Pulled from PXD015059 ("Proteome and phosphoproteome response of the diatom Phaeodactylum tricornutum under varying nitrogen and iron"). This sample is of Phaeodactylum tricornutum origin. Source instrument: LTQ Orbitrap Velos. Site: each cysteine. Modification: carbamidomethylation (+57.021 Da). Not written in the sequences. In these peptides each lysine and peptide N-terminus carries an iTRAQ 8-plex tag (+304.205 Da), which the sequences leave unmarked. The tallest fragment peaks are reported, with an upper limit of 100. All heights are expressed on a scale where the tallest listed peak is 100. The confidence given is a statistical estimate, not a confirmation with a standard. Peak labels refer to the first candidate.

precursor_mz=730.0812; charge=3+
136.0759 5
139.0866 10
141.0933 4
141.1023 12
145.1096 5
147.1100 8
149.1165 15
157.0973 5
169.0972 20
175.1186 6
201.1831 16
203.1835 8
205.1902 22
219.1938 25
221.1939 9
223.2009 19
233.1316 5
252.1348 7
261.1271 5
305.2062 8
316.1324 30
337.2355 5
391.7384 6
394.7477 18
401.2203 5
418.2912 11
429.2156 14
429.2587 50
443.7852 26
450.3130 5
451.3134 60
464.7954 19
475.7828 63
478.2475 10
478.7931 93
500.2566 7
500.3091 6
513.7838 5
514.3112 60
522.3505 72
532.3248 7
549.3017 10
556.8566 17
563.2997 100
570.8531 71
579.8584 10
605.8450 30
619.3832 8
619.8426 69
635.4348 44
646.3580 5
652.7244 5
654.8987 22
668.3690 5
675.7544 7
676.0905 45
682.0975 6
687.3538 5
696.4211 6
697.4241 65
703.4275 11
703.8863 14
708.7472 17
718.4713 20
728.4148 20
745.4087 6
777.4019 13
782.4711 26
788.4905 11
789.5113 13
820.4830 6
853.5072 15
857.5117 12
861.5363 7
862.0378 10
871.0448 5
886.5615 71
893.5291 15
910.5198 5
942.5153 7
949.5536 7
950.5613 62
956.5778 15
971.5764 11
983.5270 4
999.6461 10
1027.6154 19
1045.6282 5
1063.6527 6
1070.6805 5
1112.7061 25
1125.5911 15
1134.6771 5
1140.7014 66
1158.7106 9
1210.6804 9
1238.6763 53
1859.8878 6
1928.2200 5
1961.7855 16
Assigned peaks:
int. PA-28: 141.1023
int. PA: 169.0972
int. M(ox)L-28: 233.1316
int. M(ox)L: 261.1271
cleaved tag: 305.2062
int. PAM(ox): 316.1324
b3(2+): 337.2355
y4(2+): 391.7384
b4(2+): 394.7477
b1: 418.2912
int. LPAM(ox): 429.2156
b5-98(2+): 429.2587
y6-64(2+): 443.7852
y1: 451.3134
y6(2+): 475.7828
b5(2+): 478.2475
b6-98(2+): 478.7931
int. PAM(ox)LA: 500.2566
b7-98(2+): 514.3112
y2: 522.3505
y7(2+): 532.3248
b7(2+): 563.2997
b8-98(2+): 570.8531
b9-98(2+): 619.3832
b8(2+): 619.8426
y3: 635.4348
b10-98(2+): 654.8987
b9(2+): 668.3690
p-98(3+): 697.4241
b10(2+): 703.8863
p-64(3+): 708.7472
y4-64: 718.4713
b11-98(2+): 728.4148
b11(2+): 777.4019
y4: 782.4711
b4: 788.4905
y5-64: 789.5113
b13-98(2+): 820.4830
y5: 853.5072
b5-98: 857.5117
y6-64: 886.5615
y6: 950.5613
b6-98: 956.5778
y7-64: 999.6461
b7-98: 1027.6154
y7: 1063.6527
y8-64: 1070.6805
b7: 1125.5911
y8: 1134.6771
b8-98: 1140.7014
a8: 1210.6804
b8: 1238.6763
Top candidate: LVRDS(ph)VALPAM(ox)LAK (confidence 0.99)
PTMs: phosphorylation on S5 and oxidation on M11
Elemental formula: C80[13C]14H167N24[15N]2O28PS
Precursor error: -4.3 ppm
Explained intensity: 74%
Bonds covered: 12 of 13
Neutral mass: 2187.222 Da